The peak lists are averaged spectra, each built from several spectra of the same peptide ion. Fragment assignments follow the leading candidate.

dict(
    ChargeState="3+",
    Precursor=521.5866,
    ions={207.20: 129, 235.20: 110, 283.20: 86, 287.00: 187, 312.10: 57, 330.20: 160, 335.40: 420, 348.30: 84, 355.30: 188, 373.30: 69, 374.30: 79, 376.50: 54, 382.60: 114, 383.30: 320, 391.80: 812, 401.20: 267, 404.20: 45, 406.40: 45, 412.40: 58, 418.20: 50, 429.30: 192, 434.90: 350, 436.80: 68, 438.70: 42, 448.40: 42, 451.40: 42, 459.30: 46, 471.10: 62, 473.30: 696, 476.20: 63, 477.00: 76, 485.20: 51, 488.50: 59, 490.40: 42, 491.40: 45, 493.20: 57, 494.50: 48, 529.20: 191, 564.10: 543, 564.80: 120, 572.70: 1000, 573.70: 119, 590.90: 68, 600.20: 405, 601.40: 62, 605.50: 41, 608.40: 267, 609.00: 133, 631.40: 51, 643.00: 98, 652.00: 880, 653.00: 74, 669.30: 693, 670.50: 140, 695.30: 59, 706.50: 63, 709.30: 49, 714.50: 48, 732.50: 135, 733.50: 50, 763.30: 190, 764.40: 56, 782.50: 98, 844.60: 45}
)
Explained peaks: b3-H2O 330.20, y5^2 335.40, b3 348.30, y6^2 391.80, b4-H2O 401.20, y3-NH3 418.20, y11^3 or y3 434.90, y7^2 473.30, b5-H2O 529.20, b10^2 564.80, y9^2 572.70, y10^2 608.40, y11-H2O^2 643.00, y11^2 652.00, y5 669.30, b7-H2O 763.30, b7-H2O M+1 764.40, y6 782.50
Interpretation: EMSAQAYLPHM[Oxidation]LR [near certain]
Mods: oxidation on M11 | Calculated mass: 1561.7381 Da | Share of listed intensity explained: 59% | Bond coverage: 7 of 12 | Protein match: 3-dehydroquinate synthase (aroB, P07639) | Protein's organism: Escherichia coli | Stretches of unproven order: E1-M2, Q5-A6, P9-H10, M11-R13

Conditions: Derived from Escherichia coli. Acquired with CID fragmentation. Fragment m/z values are accurate only to about 0.5.